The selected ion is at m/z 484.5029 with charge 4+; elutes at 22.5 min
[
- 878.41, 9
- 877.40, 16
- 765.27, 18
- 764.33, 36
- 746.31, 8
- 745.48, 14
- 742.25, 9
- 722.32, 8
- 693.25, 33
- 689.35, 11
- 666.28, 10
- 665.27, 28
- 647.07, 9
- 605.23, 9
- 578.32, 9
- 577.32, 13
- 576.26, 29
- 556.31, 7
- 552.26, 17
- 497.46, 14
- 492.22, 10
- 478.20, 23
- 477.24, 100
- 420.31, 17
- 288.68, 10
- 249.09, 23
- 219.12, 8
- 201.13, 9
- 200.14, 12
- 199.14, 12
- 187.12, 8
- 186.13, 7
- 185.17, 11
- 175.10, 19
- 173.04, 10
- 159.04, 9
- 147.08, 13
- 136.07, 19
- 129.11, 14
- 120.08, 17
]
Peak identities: y1 at 175.10, y3 at 492.22, y4 at 605.23, y5 at 742.25, y12++ at 745.48, y12+++ at 497.46, b14++ at 722.32, a2 at 173.04, immonium W at 159.04
Best hit: LSSSAPTHLGLEHIWMR (0.90)
Modifications: none | Explained intensity: 15% | Organism: Drosophila melanogaster | Neutral mass: 1933.982 Da | Order not fixed by the main ion series: L1-A5, P6-E12, W15-M16

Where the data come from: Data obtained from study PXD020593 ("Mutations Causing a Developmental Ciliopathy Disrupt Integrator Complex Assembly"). Species listed for the study: Drosophila melanogaster and Homo sapiens. Experimental condition: strain: S2. The protease here was trypsin. Spectra were acquired on Orbitrap Fusion. The fragment scans are low resolution (about ±0.5 m/z).